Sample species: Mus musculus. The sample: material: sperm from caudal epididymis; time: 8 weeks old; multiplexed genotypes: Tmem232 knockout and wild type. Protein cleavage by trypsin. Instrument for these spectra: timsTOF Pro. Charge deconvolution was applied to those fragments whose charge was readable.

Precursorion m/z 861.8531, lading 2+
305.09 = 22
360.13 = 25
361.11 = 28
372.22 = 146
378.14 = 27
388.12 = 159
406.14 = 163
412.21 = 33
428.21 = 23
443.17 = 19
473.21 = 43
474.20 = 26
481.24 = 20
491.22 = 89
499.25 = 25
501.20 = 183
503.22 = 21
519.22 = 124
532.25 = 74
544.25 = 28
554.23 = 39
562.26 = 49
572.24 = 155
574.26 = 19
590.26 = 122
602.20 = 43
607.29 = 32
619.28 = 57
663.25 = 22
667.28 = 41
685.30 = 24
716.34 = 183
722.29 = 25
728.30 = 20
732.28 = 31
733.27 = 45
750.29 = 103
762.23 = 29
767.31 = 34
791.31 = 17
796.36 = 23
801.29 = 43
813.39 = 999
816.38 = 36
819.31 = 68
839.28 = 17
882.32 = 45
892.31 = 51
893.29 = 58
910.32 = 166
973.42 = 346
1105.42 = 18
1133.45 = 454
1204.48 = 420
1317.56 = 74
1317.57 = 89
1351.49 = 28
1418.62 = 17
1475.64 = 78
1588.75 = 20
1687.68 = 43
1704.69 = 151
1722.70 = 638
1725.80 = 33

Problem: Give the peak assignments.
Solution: 372.22 [y3 +PQK], 532.25 [y4 +C(+57.02)], 619.28 [y5 +S], 716.34 [y6 +P], 813.39 [y7 +P], 973.42 [y8 +C(+57.02)], 1133.45 [y9 +C(+57.02)], 1204.48 [y10 +A], 1317.57 [y11 +L], 1418.62 [y12 +T], 1475.64 [y13 +G], 305.09 [b3 +C(+57.02)SG], 406.14 [b4 +T], 519.22 [b5 +L], 590.26 [b6 +A], 750.29 [b7 +C(+57.02)], 910.32 [b8 +C(+57.02)], 1351.49 [b12], 796.36 [y7-NH3], 388.12 [b4-H2O], 572.24 [b6-H2O], 732.28 [b7-H2O], 892.31 [b8-H2O], 378.14 [a4], 491.22 [a5], 562.26 [a6], 722.29 [a7], 882.32 [a8], 1722.70 [precursor], 667.28 [internal PPSC(+57.02)PQ]

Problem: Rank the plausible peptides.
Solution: C(+57.02)SGTLAC(+57.02)C(+57.02)PPSC(+57.02)PQK
Estimated confidence: confident, 99%
Other contenders: none found